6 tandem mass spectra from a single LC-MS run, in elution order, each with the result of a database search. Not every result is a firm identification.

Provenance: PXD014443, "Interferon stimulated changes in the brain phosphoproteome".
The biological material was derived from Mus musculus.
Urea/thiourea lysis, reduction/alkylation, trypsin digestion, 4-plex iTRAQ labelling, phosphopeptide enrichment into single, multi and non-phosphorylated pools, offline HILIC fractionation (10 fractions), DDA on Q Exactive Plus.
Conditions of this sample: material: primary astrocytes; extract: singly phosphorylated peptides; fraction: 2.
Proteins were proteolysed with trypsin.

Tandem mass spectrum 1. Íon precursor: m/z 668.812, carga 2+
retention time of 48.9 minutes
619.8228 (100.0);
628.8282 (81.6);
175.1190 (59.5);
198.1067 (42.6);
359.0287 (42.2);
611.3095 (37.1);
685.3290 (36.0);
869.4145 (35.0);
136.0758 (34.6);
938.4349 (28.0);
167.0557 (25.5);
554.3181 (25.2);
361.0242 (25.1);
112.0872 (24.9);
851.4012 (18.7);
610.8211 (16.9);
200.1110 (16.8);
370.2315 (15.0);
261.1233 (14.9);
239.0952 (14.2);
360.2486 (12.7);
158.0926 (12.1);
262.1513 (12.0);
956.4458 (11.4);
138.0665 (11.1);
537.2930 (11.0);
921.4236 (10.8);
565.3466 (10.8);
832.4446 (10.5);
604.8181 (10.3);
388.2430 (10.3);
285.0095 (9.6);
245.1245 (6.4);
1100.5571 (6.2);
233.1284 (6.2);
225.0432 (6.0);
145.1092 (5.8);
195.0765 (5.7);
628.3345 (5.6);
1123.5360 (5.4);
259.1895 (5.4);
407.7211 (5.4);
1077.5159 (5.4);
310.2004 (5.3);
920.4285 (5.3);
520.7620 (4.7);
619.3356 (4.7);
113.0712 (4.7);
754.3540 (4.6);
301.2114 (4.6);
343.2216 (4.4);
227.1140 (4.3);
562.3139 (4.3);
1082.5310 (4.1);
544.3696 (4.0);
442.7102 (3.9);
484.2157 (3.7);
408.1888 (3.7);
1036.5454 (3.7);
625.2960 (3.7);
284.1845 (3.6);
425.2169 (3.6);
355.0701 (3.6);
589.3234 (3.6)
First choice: [+144.1021]-RSPS[+79.9663]PYYSR
Confidence: fairly high
Lower-ranked matches: [+144.1021]-RS[+79.9663]PSPYYSR, very low
These differ only in where the modification sits.
PTMs: an iTRAQ 4-plex tag on the N-terminus and phosphorylation on S4 | Bonds covered: 6 of 8 | Precursor neutral mass: 1335.609 Da
Fragment annotation (top candidate): 175.12 y1, 262.15 y2, 425.22 y3, 685.33 y5, 301.21 b1, 388.24 b2, 158.09 y1-NH3, 245.12 y2-NH3, 408.19 y3-NH3, 754.35 y6-H3PO4, 851.40 y7-H3PO4, 938.43 y8-H3PO4, 370.23 b2-H2O, 554.32 b4-H3PO4, 407.72 b6-H3PO4(2+), 360.25 a2, 619.82 parent-H3PO4(2+), 233.13 internal PY-CO, 261.12 internal PY, 112.09 imm. R-NH3, 136.08 imm. Y, 145.11 intact tag

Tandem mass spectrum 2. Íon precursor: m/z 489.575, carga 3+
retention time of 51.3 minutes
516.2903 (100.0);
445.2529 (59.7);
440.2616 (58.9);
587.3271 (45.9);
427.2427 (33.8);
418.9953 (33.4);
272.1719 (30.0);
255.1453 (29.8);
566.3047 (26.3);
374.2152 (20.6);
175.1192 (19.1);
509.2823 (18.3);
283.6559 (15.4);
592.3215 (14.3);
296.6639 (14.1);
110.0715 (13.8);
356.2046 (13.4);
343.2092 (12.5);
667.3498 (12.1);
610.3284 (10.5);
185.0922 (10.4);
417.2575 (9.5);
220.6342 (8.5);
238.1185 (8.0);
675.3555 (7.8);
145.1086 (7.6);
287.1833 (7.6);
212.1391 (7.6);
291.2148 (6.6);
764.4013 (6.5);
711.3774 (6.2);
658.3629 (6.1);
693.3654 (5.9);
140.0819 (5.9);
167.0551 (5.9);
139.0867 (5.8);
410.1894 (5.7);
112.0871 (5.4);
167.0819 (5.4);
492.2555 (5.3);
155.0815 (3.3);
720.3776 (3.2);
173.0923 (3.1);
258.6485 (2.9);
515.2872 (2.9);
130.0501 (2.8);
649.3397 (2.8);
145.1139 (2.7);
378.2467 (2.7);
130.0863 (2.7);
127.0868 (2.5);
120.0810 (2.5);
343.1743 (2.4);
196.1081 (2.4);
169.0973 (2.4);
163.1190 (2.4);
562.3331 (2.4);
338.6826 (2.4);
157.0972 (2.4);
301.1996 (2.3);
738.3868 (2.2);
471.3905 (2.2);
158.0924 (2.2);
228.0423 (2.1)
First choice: [+144.1021]-AASAAAATTS[+79.9663]PAPR
Confidence: fairly high
Lower-ranked matches: [+144.1021]-AASAAAATT[+79.9663]SPAPR, very low
These differ only in where the modification sits.
PTMs: an iTRAQ 4-plex tag on the N-terminus and phosphorylation on S10 | Bonds covered: 10 of 13 | Precursor neutral mass: 1465.703 Da
Fragment annotation (top candidate): 175.12 y1, 272.17 y2, 343.21 y3, 440.26 y4, 220.63 y4(2+), 287.18 b2, 374.22 b3, 445.25 b4, 516.29 b5, 587.33 b6, 658.36 b7, 158.09 y1-NH3, 255.15 y2-NH3, 509.28 y5-H3PO4, 610.33 y6-H3PO4, 711.38 y7-H3PO4, 356.20 b3-H2O, 427.24 b4-H2O, 417.26 a4, 155.08 internal AT-H2O, 169.10 internal PA, 173.09 internal AT, 112.09 imm. R-NH3, 145.11 intact tag

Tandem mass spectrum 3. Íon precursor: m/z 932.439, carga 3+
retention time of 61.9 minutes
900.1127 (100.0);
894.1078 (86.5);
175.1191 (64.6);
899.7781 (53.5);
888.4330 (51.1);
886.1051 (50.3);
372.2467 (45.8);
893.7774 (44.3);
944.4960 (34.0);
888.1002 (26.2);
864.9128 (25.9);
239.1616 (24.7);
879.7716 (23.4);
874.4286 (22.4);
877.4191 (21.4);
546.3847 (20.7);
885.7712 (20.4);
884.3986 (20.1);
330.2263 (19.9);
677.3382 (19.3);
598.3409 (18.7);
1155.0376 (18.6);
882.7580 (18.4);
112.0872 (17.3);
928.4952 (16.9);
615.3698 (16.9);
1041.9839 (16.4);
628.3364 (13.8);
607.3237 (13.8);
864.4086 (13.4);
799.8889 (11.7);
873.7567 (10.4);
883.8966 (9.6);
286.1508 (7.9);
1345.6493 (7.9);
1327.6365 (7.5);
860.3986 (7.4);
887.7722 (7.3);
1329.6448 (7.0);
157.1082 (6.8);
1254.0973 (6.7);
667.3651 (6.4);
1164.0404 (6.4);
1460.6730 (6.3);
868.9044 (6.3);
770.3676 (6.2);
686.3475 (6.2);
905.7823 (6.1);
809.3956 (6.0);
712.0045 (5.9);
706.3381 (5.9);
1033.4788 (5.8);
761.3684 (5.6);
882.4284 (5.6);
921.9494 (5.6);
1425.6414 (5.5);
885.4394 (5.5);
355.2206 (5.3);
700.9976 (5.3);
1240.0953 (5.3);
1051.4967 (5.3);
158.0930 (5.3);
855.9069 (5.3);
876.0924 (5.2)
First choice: [+144.1021]-ARPESERERDGEQS[+79.9663]PNVSLMQR
Confidence: fairly high
Lower-ranked matches: [+144.1021]-ARPES[+79.9663]ERERDGEQSPNVSLMQR, very low
These differ only in where the modification sits.
PTMs: an iTRAQ 4-plex tag on the N-terminus and phosphorylation on S14 | Bonds covered: 5 of 21 | Precursor neutral mass: 2794.295 Da
Fragment annotation (top candidate): 175.12 y1, 944.50 y8, 372.25 b2, 598.34 b4, 628.34 b9(2+), 157.11 y1-H2O, 158.09 y1-NH3, 286.15 y2-NH3, 1327.64 y12-H3PO4, 799.89 y14-H3PO4(2+), 864.41 y15-H3PO4(2+), 355.22 b2-NH3, 667.37 b5-H2O, 677.34 b10-NH3(2+), 770.37 b12-NH3(2+), 877.42 b14-H3PO4(2+), 899.78 parent-H3PO4(3+), 112.09 imm. R-NH3, 864.91 y15-H3PO4(2+) isotope, 900.11 parent-H3PO4(3+) isotope

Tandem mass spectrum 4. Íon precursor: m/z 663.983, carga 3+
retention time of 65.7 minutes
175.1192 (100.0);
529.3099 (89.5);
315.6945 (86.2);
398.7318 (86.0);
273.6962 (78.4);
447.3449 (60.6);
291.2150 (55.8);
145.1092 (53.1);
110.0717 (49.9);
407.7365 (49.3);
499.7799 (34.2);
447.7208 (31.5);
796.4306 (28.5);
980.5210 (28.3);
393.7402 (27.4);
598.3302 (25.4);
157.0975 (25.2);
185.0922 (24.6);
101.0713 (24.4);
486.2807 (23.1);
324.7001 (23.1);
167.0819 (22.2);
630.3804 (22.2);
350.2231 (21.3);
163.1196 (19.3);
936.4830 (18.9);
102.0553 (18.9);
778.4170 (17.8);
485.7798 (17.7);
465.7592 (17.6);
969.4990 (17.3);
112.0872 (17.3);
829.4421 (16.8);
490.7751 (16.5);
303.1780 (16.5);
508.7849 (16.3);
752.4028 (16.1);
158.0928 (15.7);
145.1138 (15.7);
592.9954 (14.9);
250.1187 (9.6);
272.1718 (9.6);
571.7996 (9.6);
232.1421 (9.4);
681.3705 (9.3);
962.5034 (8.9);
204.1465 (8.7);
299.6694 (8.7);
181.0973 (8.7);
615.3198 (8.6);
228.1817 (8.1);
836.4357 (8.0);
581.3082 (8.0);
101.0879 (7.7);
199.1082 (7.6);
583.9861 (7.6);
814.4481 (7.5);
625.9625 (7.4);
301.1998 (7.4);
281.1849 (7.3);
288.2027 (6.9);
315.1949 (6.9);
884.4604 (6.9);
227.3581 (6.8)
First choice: [+144.1021]-SGK[+144.1021]S[+79.9663]PSPSPTS[+79.9663]PGSLR
Confidence: medium
Lower-ranked matches: [+144.1021]-SGK[+144.1021]SPS[+79.9663]PSPTS[+79.9663]PGSLR, very low
These differ only in where the modification sits.
Precursor neutral mass: 1988.927 Da
Fragment annotation (top candidate): 175.12 y1, 288.20 y2, 529.31 y5, 232.14 b1, 281.18 b3(2+), 158.09 y1-NH3, 598.33 y6-H3PO4, 299.67 y6-H3PO4(2+), 796.43 y8-H3PO4, 980.52 y10-H3PO4, 630.38 b4-H3PO4, 315.69 b4-H3PO4(2+), 407.74 b6-H3PO4(2+), 447.72 b6-H2O(2+), 499.78 b8-H3PO4(2+), 204.15 a1, 112.09 imm. R-NH3, 145.11 intact tag

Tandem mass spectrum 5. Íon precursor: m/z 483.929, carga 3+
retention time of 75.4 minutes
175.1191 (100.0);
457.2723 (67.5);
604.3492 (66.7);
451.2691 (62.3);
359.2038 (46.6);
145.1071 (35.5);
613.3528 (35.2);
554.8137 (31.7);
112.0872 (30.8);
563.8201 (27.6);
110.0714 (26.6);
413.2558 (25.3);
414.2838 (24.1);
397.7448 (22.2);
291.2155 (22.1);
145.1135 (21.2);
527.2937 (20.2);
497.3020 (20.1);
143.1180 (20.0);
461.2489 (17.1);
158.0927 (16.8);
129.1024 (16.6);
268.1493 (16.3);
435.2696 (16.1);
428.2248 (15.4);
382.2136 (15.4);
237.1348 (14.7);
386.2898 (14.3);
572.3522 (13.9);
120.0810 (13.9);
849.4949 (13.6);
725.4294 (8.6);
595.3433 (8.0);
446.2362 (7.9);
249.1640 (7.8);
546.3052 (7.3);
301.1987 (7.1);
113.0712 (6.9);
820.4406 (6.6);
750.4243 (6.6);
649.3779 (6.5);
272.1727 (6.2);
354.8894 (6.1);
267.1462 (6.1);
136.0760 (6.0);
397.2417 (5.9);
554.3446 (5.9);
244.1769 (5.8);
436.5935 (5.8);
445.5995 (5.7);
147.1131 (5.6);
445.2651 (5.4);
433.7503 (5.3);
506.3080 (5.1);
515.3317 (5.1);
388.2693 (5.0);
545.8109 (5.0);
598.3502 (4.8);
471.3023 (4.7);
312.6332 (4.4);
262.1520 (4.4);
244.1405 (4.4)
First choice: [+144.1021]-VGLTGPRVS[+79.9663]PSR
Confidence: high
Lower-ranked matches: -
PTMs: an iTRAQ 4-plex tag on the N-terminus and phosphorylation on S9 | Bonds covered: 9 of 11 | Precursor neutral mass: 1448.765 Da
Fragment annotation: 175.12 y1, 262.15 y2, 359.20 y3, 244.18 b1, 301.20 b2, 414.28 b3, 515.33 b4, 572.35 b5, 413.26 b7(2+), 158.09 y1-NH3, 244.14 y2-H2O, 428.22 y4-H3PO4, 527.29 y5-H3PO4, 554.81 y11-H3PO4(2+), 554.34 b5-H2O, 497.30 b9-H3PO4(2+), 386.29 a3, 451.27 parent-H3PO4(3+), 112.09 imm. R-NH3

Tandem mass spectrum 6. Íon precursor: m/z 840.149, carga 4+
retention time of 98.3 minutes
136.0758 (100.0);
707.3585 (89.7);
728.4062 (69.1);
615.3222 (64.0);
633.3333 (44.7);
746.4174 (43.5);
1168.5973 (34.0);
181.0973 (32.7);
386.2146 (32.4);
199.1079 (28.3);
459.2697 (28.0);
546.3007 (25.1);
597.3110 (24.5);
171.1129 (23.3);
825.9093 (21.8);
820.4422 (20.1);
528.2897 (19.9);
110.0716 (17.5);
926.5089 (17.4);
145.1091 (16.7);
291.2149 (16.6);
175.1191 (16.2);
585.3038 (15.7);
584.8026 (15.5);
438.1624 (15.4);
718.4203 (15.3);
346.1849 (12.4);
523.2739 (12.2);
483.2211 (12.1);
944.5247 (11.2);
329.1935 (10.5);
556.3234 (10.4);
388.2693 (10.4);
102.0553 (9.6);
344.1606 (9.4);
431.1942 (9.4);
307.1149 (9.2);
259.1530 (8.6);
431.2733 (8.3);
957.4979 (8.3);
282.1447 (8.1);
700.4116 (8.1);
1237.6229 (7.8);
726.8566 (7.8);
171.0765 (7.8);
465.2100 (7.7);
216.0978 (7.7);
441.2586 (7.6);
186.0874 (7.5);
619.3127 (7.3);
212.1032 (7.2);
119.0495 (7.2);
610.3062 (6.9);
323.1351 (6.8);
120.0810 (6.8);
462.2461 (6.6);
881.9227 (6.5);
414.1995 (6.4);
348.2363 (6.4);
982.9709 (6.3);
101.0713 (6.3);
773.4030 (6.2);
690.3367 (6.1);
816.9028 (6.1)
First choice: [+144.1021]-NSLSSLPTYSTGGAEPTTNS[+79.9663]PGGHLPSHGPGR
Confidence: high
Lower-ranked matches: -
PTMs: an iTRAQ 4-plex tag on the N-terminus and phosphorylation on S20 | Bonds covered: 16 of 31 | Precursor neutral mass: 3356.567 Da
Fragment annotation: 175.12 y1, 329.19 y3, 386.21 y4, 523.27 y5, 610.31 y6, 707.36 y7, 820.44 y8, 957.50 y9, 1168.60 y12, 584.80 y12(2+), 259.15 b1, 346.18 b2, 459.27 b3, 546.30 b4, 633.33 b5, 746.42 b6, 944.52 b8, 690.34 y7-NH3, 1237.62 y13-H3PO4, 619.31 y13-H3PO4(2+), 726.86 y15-H3PO4(2+), 825.91 y17-H3PO4(2+), 982.97 y21-H3PO4(2+), 441.26 b3-H2O, 528.29 b4-H2O, 615.32 b5-H2O, 728.41 b6-H2O, 926.51 b8-H2O, 431.27 a3, 718.42 a6, 171.11 internal PT-CO, 181.10 internal PT-H2O, 186.09 internal GGA, 199.11 internal PT, 212.10 internal PGG, 216.10 internal TN, 414.20 internal PTTN, 462.25 internal PGGHL, 102.06 imm. E, 110.07 imm. H, 136.08 imm. Y, 145.11 intact tag, 585.30 y12(2+) isotope